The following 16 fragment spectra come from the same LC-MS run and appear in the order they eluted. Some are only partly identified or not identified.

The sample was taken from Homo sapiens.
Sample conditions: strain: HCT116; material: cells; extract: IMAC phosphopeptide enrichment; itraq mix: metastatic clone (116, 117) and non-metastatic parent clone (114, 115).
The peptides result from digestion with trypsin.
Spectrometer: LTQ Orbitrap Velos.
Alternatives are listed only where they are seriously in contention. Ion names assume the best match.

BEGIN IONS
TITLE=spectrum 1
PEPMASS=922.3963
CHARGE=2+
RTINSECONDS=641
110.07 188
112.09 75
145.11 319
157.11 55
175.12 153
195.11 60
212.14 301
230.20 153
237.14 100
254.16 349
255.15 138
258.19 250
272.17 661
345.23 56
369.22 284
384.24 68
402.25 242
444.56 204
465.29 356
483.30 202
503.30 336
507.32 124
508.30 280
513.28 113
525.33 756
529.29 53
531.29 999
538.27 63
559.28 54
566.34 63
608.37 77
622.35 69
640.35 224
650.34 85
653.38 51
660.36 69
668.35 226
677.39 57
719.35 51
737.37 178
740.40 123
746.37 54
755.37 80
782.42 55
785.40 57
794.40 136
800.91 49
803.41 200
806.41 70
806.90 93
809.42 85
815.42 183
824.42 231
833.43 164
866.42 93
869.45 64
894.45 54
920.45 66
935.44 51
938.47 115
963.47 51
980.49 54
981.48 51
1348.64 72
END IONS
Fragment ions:
- y1 +R, 175.12
- y2 +P, 272.17
- y4 +PR, 525.33
- b1 +[+144.1021]-L, 258.19
- b2 +S, 345.23
- b3 +G, 402.25
- b4 +E, 531.29
- b5 +H, 668.35
- b6 +S, 755.37
- y1-H2O, 157.11
- y2-H2O, 254.16
- y2-NH3, 255.15
- y4-H2O, 507.32
- y4-NH3, 508.30
- y5-H3PO4, 608.37
- b3-H2O, 384.24
- b4-H2O, 513.28
- b5-H2O, 650.34
- b6-H2O, 737.37
- b7-H2O, 866.42
- a1, 230.20
- a4, 503.30
- a5, 640.35
- immonium H, 110.07
- immonium R-NH3, 112.09
- tag ion, 145.11
Likeliest peptide: [+144.1021]-LSGEHSES[+79.9663]ST[+79.9663]PRPR
Confidence: 40%
Also possible: [+144.1021]-LSGEHSESS[+79.9663]T[+79.9663]PRPR - 30%; [+144.1021]-LSGEHS[+79.9663]ESST[+79.9663]PRPR - 20%

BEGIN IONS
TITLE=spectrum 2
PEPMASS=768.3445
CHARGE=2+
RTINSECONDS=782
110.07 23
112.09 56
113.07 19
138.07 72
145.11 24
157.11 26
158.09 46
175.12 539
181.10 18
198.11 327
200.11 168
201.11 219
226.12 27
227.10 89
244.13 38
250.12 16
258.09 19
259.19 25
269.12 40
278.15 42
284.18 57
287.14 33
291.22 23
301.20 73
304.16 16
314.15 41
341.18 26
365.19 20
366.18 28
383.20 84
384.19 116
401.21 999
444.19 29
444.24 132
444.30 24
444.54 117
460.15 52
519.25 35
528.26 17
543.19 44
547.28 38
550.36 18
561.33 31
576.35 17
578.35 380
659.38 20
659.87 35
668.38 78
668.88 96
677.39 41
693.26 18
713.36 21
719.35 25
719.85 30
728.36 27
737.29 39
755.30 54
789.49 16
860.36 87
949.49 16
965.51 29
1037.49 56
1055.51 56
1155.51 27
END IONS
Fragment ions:
- y1 +R, 175.12
- y2 +E, 304.16
- y3 +P, 401.21
- y7, 860.36
- y1-H2O, 157.11
- y1-NH3, 158.09
- y2-NH3, 287.14
- y3-H2O, 383.20
- y3-NH3, 384.19
- b4-H3PO4, 578.35
- b8-H3PO4, 1037.49
- b8-H3PO4++, 519.25
- precursor-H3PO4++, 719.35
- internal PE, 227.10
- internal PC[+57.0215], 258.09
- internal PC[+57.0215]SD, 460.15
- immonium R-NH3, 112.09
- tag ion, 145.11
- precursor-H3PO4++ iso1, 719.85
Likeliest peptide: [+144.1021]-RPPT[+79.9663]PC[+57.0215]SDPER
Confidence: 75%
Also possible: another sequence or form - 25%

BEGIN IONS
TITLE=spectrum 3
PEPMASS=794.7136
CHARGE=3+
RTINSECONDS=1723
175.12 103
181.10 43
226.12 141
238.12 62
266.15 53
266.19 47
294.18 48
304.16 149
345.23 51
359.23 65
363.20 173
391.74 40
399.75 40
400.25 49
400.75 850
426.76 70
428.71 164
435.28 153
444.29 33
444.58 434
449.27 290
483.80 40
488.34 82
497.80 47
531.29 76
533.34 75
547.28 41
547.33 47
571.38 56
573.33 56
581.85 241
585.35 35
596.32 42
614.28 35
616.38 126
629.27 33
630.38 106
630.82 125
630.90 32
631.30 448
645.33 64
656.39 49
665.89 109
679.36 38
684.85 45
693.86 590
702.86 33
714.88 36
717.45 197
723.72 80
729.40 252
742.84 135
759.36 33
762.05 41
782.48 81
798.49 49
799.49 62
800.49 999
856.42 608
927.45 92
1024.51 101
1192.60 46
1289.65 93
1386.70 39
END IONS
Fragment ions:
- y1 +R, 175.12
- y2 +E, 304.16
- y5 +PTE, 631.30
- y6 +Q, 759.36
- y7 +P, 856.42
- y7++, 428.71
- y8 +A, 927.45
- y9 +P, 1024.51
- y13++, 742.84
- b2 +[+144.1021]-AK[+144.1021], 488.34
- b4 +TQ, 717.45
- b4++, 359.23
- b8++, 596.32
- y5-NH3, 614.28
- y11-H3PO4, 1192.60
- y12-H3PO4, 1289.65
- y12-H3PO4++, 645.33
- y13-H3PO4, 1386.70
- y13-H3PO4++, 693.86
- b3-H2O, 571.38
- b5-H3PO4, 800.49
- b5-H3PO4++, 400.75
- b6-H3PO4++, 449.27
- b7-H3PO4++, 497.80
- b8-H3PO4++, 547.33
- b10-H3PO4++, 679.36
- b11-H3PO4++, 714.88
- precursor-H3PO4+++, 762.05
- internal PQ, 226.12
- internal PAP, 266.15
- internal PPV, 294.18
- internal PPVS[+79.9663]PA, 629.27
Likeliest peptide: [+144.1021]-AK[+144.1021]TQT[+79.9663]PPVS[+79.9663]PAPQPTEER
Confidence: 99%
Chemical formula: C91[13C]6H162N26[15N]2O37P2 | Precursor mass error: -3.5 ppm | Share of listed intensity explained: 66% | Bond coverage: 11 of 17 | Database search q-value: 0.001

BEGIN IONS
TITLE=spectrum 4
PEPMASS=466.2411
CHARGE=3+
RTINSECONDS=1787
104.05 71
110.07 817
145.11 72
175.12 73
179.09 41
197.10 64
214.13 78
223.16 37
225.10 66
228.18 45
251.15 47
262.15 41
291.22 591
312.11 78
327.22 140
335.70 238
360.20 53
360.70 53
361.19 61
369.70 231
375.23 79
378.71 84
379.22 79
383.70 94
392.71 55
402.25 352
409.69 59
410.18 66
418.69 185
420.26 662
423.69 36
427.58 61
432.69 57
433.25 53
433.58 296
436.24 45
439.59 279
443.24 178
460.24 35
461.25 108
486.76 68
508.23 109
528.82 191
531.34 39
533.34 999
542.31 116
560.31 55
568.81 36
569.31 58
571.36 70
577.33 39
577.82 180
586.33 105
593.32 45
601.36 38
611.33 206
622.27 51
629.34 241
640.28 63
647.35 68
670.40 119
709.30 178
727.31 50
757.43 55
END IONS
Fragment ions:
- y1 +K[+144.1021], 291.22
- y2 +E, 420.26
- y3 +L, 533.34
- y4 +H, 670.40
- y4++, 335.70
- y5 +S, 757.43
- y5++, 379.22
- y6++ +N, 436.24
- y7++ +T, 486.76
- b1 +[+144.1021]-S[+79.9663], 312.11
- b4 +LTN, 640.28
- b5 +S, 727.31
- b6++ +H, 432.69
- y2-H2O, 402.25
- b2-H3PO4, 327.22
- b3-H2O, 508.23
- b4-H3PO4, 542.31
- b4-H2O, 622.27
- b5-H3PO4, 629.34
- b5-H2O, 709.30
- b6-H3PO4++, 383.70
- b6-H2O++, 423.69
- precursor-H3PO4+++, 433.58
- precursor-H2O+++, 460.24
- internal SH-CO, 197.10
- internal HL-CO, 223.16
- internal SH, 225.10
- internal HL, 251.15
- immonium H, 110.07
- tag ion, 145.11
Likeliest peptide: [+144.1021]-S[+79.9663]LTNSHLEK[+144.1021]
Confidence: 99%
Chemical formula: C51[13C]6H98N15[15N]2O21P | Precursor mass error: +0.9 ppm | Share of listed intensity explained: 65% | Bond coverage: 8 of 8 | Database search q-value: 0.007

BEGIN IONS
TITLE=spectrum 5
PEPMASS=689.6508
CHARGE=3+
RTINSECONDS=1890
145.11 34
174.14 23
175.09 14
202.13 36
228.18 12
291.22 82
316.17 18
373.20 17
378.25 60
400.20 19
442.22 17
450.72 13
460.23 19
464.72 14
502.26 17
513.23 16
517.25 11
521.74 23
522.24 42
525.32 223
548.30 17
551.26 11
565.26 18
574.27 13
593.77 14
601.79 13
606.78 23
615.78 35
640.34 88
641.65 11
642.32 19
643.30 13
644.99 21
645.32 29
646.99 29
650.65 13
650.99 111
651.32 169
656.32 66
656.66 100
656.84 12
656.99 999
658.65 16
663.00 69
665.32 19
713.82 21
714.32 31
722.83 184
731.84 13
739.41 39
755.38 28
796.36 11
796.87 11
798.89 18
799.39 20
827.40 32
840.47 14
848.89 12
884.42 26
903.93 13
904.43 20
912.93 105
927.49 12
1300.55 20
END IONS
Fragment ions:
- y1 +K[+144.1021], 291.22
- y2 +S, 378.25
- y3 +F, 525.32
- y4 +D, 640.34
- y5 +V, 739.41
- y7 +ST, 927.49
- b1 +[+144.1021]-G, 202.13
- b2 +N, 316.17
- b3 +G, 373.20
- b4 +S, 460.23
- b5 +G, 517.25
- b6 +G, 574.27
- y13-H3PO4++, 755.38
- y14-H3PO4++, 798.89
- y15-H3PO4++, 827.40
- y16-H3PO4++, 884.42
- b4-H2O, 442.22
- b8-H3PO4, 799.39
- b8-H3PO4++, 400.20
- b9-H3PO4++, 464.72
- b10-H3PO4++, 521.74
- b11-H3PO4++, 565.26
- b12-H3PO4++, 615.78
- b13-H3PO4++, 665.32
- b14-H3PO4++, 722.83
- b15-H3PO4++, 796.36
- a1, 174.14
- precursor-H3PO4+++, 656.99
- tag ion, 145.11
- b15-H3PO4++ iso1, 796.87
Likeliest peptide: [+144.1021]-GNGSGGS[+79.9663]RENSTVDFSK[+144.1021]
Confidence: 99%
Chemical formula: C75[13C]6H132N25[15N]2O34P | Precursor mass error: -0.2 ppm | Share of listed intensity explained: 66% | Bond coverage: 12 of 16 | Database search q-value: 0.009

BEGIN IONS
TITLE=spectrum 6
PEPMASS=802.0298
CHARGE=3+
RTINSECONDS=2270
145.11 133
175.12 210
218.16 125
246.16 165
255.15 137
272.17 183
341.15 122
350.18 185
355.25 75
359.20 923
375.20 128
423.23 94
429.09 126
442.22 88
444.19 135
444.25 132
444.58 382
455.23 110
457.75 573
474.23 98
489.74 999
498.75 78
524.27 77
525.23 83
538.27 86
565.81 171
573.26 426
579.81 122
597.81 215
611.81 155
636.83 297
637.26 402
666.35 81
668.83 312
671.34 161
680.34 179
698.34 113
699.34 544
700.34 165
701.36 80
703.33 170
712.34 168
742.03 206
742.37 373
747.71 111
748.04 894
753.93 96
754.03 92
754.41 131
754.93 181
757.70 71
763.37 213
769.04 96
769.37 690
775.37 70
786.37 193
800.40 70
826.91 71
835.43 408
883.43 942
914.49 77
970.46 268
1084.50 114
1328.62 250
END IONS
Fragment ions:
- y1 +R, 175.12
- y2 +P, 272.17
- y3 +S, 359.20
- y4 +D, 474.23
- y6 +PQ, 699.34
- y6++, 350.18
- y7 +S, 786.37
- y8 +P, 883.43
- y8++, 442.22
- y9 +S, 970.46
- y10 +N, 1084.50
- y12 +PF, 1328.62
- b1 +[+144.1021]-T, 246.16
- b2 +E, 375.20
- b4 +M[+15.9949]D, 637.26
- b5++ +K[+144.1021], 455.23
- y2-NH3, 255.15
- y14-H3PO4++, 835.43
- b4-CH4SO, 573.26
- b6-H3PO4++, 489.74
- b7-H3PO4++, 538.27
- b8-H3PO4++, 611.81
- b9-H3PO4++, 668.83
- b10-H3PO4++, 712.34
- a1, 218.16
- precursor-H3PO4+++, 769.37
- internal PQD, 341.15
- internal PSPQD, 525.23
- tag ion, 145.11
- y6 iso1, 700.34
Likeliest peptide: [+144.1021]-TEM[+15.9949]DK[+144.1021]S[+79.9663]PFNSPSPQDSPR
Confidence: 99%
Chemical formula: C92[13C]6H155N26[15N]2O38PS | Precursor mass error: +0.8 ppm | Share of listed intensity explained: 59% | Bond coverage: 14 of 17 | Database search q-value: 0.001

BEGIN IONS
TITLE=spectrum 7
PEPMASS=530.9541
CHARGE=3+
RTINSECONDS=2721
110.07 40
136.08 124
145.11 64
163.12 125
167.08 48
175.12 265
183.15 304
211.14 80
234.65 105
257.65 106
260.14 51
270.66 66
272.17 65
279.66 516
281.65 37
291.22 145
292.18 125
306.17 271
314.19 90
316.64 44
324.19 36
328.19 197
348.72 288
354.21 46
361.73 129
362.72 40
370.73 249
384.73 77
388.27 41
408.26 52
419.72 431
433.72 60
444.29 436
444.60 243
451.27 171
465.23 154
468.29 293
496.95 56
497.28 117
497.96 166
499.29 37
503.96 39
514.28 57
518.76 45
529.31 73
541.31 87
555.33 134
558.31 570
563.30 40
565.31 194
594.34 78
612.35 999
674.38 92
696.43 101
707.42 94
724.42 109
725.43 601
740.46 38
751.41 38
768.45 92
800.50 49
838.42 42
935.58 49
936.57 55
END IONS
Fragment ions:
- y1 +R, 175.12
- y4 +PPV, 468.29
- y4++, 234.65
- y5 +S, 555.33
- y6 +G, 612.35
- y7 +I, 725.43
- b6++, 433.72
- y3-NH3, 354.21
- y4-NH3, 451.27
- y6-H2O, 594.34
- y7-H2O, 707.42
- b4-H3PO4, 558.31
- b4-H3PO4++, 279.66
- b5-H3PO4++, 328.19
- b6-H3PO4, 768.45
- b6-H3PO4++, 384.73
- internal PI-CO, 183.15
- internal PI, 211.14
- tag ion, 145.11
Likeliest peptide: [+144.1021]-RSTS[+79.9663]PIIGSPPVR
Confidence: 90%
Also possible: [+144.1021]-RST[+79.9663]SPIIGSPPVR - 5%
Chemical formula: C63[13C]3H116N20[15N]O22P | Precursor mass error: -0.5 ppm | Share of listed intensity explained: 49% | Bond coverage: 5 of 12

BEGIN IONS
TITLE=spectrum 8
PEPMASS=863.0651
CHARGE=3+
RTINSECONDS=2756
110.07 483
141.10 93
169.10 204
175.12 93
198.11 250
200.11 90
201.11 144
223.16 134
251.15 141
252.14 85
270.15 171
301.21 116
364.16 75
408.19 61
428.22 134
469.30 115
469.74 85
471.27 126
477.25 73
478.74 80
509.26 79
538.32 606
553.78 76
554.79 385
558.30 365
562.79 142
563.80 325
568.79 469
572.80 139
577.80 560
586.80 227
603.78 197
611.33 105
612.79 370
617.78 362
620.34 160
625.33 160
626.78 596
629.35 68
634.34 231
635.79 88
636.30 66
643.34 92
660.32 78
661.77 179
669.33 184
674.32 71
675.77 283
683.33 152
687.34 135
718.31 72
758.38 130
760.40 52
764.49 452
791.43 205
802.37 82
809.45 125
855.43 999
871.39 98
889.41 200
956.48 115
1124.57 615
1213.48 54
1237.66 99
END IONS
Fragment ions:
- y1 +R, 175.12
- y4 +PAQ, 471.27
- y5 +S, 558.30
- y6 +E, 687.34
- y7 +A, 758.38
- y8 +P, 855.43
- y8++, 428.22
- y9 +T, 956.48
- y9++, 478.74
- y11 +PA, 1124.57
- y11++, 562.79
- y12 +L, 1237.66
- b1 +[+144.1021]-R, 301.21
- b3 +PA, 469.30
- b4 +S[+79.9663], 636.30
- b9, 1213.48
- b10++ +H, 675.77
- y6-H2O, 669.33
- y9-H2O++, 469.74
- y11-H2O++, 553.78
- b4-H3PO4, 538.32
- b6-H3PO4, 802.37
- b7-H3PO4, 889.41
- b10-H3PO4++, 626.78
- b11-H3PO4++, 683.33
- internal PA-CO, 141.10
- internal PA, 169.10
- internal HL-CO, 223.16
- internal HL, 251.15
- internal PAT-H2O, 252.14
- internal PAT, 270.15
- internal PEH, 364.16
- internal PEHL, 477.25
- immonium H, 110.07
Likeliest peptide: [+144.1021]-RPAS[+79.9663]PS[+79.9663]SPEHLPATPAESPAQR
Confidence: 60%
Also possible: [+144.1021]-RPAS[+79.9663]PSS[+79.9663]PEHLPATPAESPAQR - 35%

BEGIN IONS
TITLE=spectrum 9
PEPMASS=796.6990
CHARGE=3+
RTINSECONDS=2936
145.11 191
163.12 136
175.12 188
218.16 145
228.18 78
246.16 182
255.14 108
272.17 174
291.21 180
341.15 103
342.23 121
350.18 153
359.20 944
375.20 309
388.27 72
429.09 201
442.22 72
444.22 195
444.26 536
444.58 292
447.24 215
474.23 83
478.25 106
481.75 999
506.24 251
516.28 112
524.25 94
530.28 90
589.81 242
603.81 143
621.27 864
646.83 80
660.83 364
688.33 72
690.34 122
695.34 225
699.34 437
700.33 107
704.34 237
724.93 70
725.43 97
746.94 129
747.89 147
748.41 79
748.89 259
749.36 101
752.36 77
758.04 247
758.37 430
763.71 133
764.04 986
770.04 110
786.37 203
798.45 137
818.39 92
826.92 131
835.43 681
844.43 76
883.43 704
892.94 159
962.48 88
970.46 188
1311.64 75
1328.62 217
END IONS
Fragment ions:
- y1 +R, 175.12
- y2 +P, 272.17
- y3 +S, 359.20
- y4 +D, 474.23
- y6 +PQ, 699.34
- y6++, 350.18
- y7 +S, 786.37
- y8 +P, 883.43
- y8++, 442.22
- y9 +S, 970.46
- y12 +PFN, 1328.62
- b1 +[+144.1021]-T, 246.16
- b2 +E, 375.20
- b3 +M, 506.24
- b4 +D, 621.27
- b5++ +K[+144.1021], 447.24
- y2-NH3, 255.14
- y14-H3PO4++, 835.43
- y15-H3PO4++, 892.94
- b6-H3PO4, 962.48
- b6-H3PO4++, 481.75
- b7-H3PO4++, 530.28
- b8-H3PO4++, 603.81
- b9-H3PO4++, 660.83
- b10-H3PO4++, 704.34
- a1, 218.16
- a3, 478.25
- precursor-H3PO4+++, 764.04
- internal PQD, 341.15
- tag ion, 145.11
Likeliest peptide: [+144.1021]-TEMDK[+144.1021]S[+79.9663]PFNSPSPQDSPR
Confidence: 99%
Chemical formula: C92[13C]6H155N26[15N]2O37PS | Precursor mass error: +1.8 ppm | Share of listed intensity explained: 65% | Bond coverage: 14 of 17 | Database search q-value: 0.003

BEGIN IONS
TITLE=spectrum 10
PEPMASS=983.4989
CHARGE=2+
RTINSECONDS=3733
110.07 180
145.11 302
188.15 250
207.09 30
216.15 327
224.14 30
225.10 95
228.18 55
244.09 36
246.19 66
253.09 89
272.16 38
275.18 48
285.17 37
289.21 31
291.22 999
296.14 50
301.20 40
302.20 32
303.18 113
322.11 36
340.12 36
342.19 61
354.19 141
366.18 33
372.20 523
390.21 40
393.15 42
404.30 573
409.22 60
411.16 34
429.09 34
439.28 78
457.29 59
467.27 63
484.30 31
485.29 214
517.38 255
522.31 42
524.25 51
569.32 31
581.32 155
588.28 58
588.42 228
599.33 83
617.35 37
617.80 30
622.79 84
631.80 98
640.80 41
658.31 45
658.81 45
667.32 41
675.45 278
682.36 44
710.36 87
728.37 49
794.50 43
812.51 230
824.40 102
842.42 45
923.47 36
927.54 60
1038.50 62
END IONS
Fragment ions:
- y1 +K[+144.1021], 291.22
- y2 +L, 404.30
- y3 +L, 517.38
- y4 +A, 588.42
- y5 +S, 675.45
- y6 +H, 812.51
- y7 +D, 927.54
- b1 +[+144.1021]-A, 216.15
- b2 +S, 303.18
- y6-H2O, 794.50
- b2-H2O, 285.17
- b3-H3PO4, 372.20
- b4-H3PO4, 485.29
- b5-H3PO4, 599.33
- b6-H3PO4, 728.37
- b7-H3PO4, 842.42
- b11-H3PO4++, 640.80
- a1, 188.15
- a2, 275.18
- internal HS-H2O, 207.09
- internal HS, 225.10
- internal NE, 244.09
- internal DH, 253.09
- internal SAL, 272.16
- internal HSA, 296.14
- internal DHS-H2O, 322.11
- internal DHS, 340.12
- internal HSAL, 409.22
- internal DHSA, 411.16
- immonium H, 110.07
- tag ion, 145.11
Likeliest peptide: [+144.1021]-ASS[+79.9663]LNENVDHSALLK[+144.1021]
Confidence: 95%
Chemical formula: C75[13C]6H137N22[15N]2O30P | Precursor mass error: +1.0 ppm | Share of listed intensity explained: 74% | Bond coverage: 9 of 14 | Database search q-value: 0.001

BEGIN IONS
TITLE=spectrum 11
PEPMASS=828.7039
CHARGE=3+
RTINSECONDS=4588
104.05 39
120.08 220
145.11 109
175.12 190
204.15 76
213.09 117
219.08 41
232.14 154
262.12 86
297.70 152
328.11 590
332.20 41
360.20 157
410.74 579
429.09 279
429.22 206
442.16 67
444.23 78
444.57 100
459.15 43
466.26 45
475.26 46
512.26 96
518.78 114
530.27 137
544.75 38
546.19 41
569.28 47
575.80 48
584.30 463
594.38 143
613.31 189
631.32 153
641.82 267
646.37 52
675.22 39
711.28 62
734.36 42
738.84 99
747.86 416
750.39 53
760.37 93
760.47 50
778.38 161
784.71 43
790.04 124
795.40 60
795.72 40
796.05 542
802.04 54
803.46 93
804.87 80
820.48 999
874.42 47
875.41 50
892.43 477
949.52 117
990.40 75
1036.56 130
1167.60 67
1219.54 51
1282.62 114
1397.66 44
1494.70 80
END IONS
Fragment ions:
- y1 +R, 175.12
- y3 +FK[+144.1021], 594.38
- y3++, 297.70
- y5 +PE, 820.48
- y5++, 410.74
- y6 +E, 949.52
- y6++, 475.26
- y7 +S, 1036.56
- y7++, 518.78
- y8 +M, 1167.60
- y8++, 584.30
- y9 +D, 1282.62
- y9++, 641.82
- y10 +D, 1397.66
- y11 +P, 1494.70
- y11++, 747.86
- y12++ +N, 804.87
- b1 +[+144.1021]-S, 232.14
- b2 +Q, 360.20
- b7, 990.40
- y5-NH3, 803.46
- y6-H2O++, 466.26
- y11-H2O++, 738.84
- b3-H3PO4, 429.22
- b4-H3PO4, 530.27
- b5-H3PO4, 631.32
- b5-H2O, 711.28
- b6-H3PO4, 778.38
- b7-H3PO4, 892.43
- b10-H3PO4, 1219.54
- a1, 204.15
- a2, 332.20
- precursor-H3PO4+++, 796.05
- internal PD, 213.09
- internal MS, 219.08
- internal FN, 262.12
- internal PDD, 328.11
- internal NPDD, 442.16
- internal PDDM, 459.15
- internal PDDMS, 546.19
- internal PEFK[+144.1021], 646.37
- internal PDDMSE, 675.22
- immonium M, 104.05
- immonium F, 120.08
- tag ion, 145.11
Likeliest peptide: [+144.1021]-SQS[+79.9663]TTFNPDDMSEPEFK[+144.1021]R
Confidence: 75%
Also possible: [+144.1021]-SQST[+79.9663]TFNPDDMSEPEFK[+144.1021]R - 15%; [+144.1021]-SQSTT[+79.9663]FNPDDMSEPEFK[+144.1021]R - 10%

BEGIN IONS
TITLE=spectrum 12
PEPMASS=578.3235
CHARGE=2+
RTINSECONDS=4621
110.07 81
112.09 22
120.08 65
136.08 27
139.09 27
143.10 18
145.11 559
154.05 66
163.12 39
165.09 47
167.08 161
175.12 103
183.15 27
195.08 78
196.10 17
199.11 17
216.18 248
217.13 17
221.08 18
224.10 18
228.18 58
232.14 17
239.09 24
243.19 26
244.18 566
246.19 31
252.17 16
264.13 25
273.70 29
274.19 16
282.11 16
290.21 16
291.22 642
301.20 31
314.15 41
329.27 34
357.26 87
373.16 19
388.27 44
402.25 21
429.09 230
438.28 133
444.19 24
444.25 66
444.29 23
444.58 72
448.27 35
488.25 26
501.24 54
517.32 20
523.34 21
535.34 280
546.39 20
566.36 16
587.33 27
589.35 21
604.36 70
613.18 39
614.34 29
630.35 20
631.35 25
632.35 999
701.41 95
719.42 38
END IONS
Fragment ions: none made
Likeliest peptide: unassigned

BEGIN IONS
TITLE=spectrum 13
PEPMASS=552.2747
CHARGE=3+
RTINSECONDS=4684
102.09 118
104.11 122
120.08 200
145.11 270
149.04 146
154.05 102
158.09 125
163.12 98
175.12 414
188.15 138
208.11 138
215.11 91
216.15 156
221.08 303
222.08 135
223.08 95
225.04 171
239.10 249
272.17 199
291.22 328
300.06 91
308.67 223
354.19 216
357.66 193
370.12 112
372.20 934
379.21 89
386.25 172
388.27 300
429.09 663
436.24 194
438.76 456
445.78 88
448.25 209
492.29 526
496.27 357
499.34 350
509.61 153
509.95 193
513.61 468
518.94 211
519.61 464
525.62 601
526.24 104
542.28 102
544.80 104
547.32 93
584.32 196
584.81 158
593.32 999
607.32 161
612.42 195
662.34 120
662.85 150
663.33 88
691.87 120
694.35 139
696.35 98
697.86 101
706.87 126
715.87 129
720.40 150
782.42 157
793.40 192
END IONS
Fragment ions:
- y1 +R, 175.12
- y3 +FG, 379.21
- y4 +I, 492.29
- y5 +D, 607.32
- y6 +I, 720.40
- y7++ +R, 438.76
- y8++ +D, 496.27
- y9++ +P, 544.80
- y10++ +P, 593.32
- b1 +[+144.1021]-A, 216.15
- y1-NH3, 158.09
- y2-NH3, 215.11
- y10-H2O++, 584.32
- y10-NH3++, 584.81
- b3-H3PO4, 372.20
- b12-H3PO4++, 691.87
- a1, 188.15
- precursor-H3PO4+++, 519.61
- internal PPDRID, 694.35
- immonium F, 120.08
- tag ion, 145.11
Likeliest peptide: [+144.1021]-ASS[+79.9663]PPDRIDIFGR
Confidence: 85%
Also possible: [+144.1021]-AS[+79.9663]SPPDRIDIFGR - 15%
Chemical formula: C66[13C]3H112N20[15N]O24P | Precursor mass error: +1.5 ppm | Share of listed intensity explained: 43% | Bond coverage: 10 of 12

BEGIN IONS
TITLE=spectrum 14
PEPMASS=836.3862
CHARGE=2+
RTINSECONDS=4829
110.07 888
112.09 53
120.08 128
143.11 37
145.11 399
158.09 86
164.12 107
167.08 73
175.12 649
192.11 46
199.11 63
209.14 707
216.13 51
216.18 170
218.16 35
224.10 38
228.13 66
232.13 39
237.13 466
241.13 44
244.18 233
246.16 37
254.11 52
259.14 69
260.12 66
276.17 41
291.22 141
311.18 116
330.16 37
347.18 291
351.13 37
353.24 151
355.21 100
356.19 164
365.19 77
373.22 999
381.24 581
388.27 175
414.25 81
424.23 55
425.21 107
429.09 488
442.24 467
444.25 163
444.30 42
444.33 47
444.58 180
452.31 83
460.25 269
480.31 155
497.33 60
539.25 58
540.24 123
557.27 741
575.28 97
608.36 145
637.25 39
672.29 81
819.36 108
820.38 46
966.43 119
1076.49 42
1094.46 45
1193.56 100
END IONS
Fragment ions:
- y1 +R, 175.12
- y2 +T, 276.17
- y3 +P, 373.22
- b1 +[+144.1021]-V, 244.18
- b2 +H, 381.24
- b3 +V, 480.31
- b4 +Q, 608.36
- y1-NH3, 158.09
- y2-NH3, 259.14
- y3-H2O, 355.21
- y3-NH3, 356.19
- y4-H3PO4, 442.24
- y5-H3PO4, 557.27
- y6-H3PO4, 672.29
- y7-H3PO4, 819.36
- y8-H3PO4, 966.43
- y10-H3PO4, 1193.56
- a1, 216.18
- a2, 353.24
- a3, 452.31
- internal PT, 199.11
- internal HV-CO, 209.14
- internal VQ, 228.13
- internal HV, 237.13
- internal HVQ, 365.19
- immonium H, 110.07
- immonium R-NH3, 112.09
- immonium F, 120.08
- tag ion, 145.11
Likeliest peptide: [+144.1021]-VHVQFFDDS[+79.9663]PTR
Confidence: 99%
Chemical formula: C69[13C]3H107N19[15N]O24P | Precursor mass error: +0.2 ppm | Share of listed intensity explained: 71% | Bond coverage: 7 of 11 | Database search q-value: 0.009

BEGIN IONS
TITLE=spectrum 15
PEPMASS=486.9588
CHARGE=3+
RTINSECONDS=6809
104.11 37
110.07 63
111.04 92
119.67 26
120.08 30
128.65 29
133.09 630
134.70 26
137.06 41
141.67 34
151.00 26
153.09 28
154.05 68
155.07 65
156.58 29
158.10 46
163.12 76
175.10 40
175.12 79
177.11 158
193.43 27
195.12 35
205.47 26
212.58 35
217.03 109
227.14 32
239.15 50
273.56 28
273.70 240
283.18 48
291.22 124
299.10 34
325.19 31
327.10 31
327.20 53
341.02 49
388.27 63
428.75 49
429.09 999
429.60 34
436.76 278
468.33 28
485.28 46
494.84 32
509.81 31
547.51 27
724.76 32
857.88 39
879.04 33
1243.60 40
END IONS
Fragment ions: none made
Likeliest peptide: no confident match

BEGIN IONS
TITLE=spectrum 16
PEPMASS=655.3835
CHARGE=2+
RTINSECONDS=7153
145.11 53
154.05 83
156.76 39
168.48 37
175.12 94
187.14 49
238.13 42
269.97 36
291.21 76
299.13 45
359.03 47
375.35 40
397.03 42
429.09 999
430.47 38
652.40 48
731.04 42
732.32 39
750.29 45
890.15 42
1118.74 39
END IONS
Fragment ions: none made
Likeliest peptide: no confident match